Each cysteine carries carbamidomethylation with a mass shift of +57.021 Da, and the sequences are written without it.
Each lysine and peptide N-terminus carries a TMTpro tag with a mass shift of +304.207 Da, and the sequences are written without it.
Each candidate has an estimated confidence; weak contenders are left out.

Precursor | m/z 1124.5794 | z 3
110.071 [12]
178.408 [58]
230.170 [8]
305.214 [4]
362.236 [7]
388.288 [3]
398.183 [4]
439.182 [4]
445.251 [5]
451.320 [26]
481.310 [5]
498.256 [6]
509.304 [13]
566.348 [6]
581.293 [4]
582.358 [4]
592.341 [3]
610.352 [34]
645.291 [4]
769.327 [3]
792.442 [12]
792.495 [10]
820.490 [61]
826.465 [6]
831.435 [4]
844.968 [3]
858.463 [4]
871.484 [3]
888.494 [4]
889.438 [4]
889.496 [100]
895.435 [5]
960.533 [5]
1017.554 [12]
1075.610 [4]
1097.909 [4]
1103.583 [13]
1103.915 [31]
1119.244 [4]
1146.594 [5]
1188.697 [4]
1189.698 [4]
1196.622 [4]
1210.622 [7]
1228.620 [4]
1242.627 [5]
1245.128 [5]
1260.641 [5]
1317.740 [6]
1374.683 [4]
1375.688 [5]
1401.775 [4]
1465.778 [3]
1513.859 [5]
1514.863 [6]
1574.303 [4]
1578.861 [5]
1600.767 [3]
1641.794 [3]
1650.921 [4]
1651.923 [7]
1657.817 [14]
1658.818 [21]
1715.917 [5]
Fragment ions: y1 +K at 451.320; y2 +D at 566.348; y4 +PE at 792.442; y5 +P at 889.496; y5^2 at 445.251; y6 +A at 960.533; y7 +G at 1017.554; y8 +E at 1146.594; y9 +N at 1260.641; y10 +N at 1374.683; y12 +PW at 1657.817; b1 +G at 362.236; b2 +F at 509.304; b3 +T at 610.352; b5 +PI at 820.490; b8 +PGT at 1075.610; b9 +I at 1188.697; b10 +E at 1317.740; y5-H2O at 871.484; y9-H2O at 1242.627; b3-H2O at 592.341; b12-CH4SO at 1513.859; b13-CH4SO at 1650.921; a2 at 481.310; a3 at 582.358; a5 at 792.495; int M(+15.99)LH at 398.183; int PPED at 439.182; int PGTIE at 498.256; int PGTIEM(+15.99) at 645.291; H immonium at 110.071; tag ion at 305.214; b9 isotope at 1189.698; y10 isotope at 1375.688; b12-CH4SO isotope at 1514.863; b13-CH4SO isotope at 1651.923; y12 isotope at 1658.818
Possible peptides:
1. GFTPIPGTIEM(+15.99)LHPWNNEGAPPEDK [high, 99%]
Modified residues: oxidation on M11 | Monoisotopic mass: 3370.7153 Da | Matched intensity: 68% | Bond coverage: 17 of 24 | Protein match: Desmoglein-2 (DSG2, Q14126) | Position in protein: 643-667 | Taxon: Homo sapiens | Residues whose order the peaks leave open: P4-I5, P6-T8, M11-H13, P14-W15, P22-E23

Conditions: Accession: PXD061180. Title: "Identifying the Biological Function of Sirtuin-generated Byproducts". The sample material stems from Homo sapiens. Experimental condition: strain: HCT116; material: cell lysate; extract: soluble fraction after 48-58 °C heat gradient; multiplexed treatments: water control, O-acetyl-ADP-ribose, ADP-ribose, nicotinamide, NAD, AMP (1 mM each). The proteins had been digested by trypsin. Instrument: Orbitrap Fusion Lumos; fragmentation: HCD.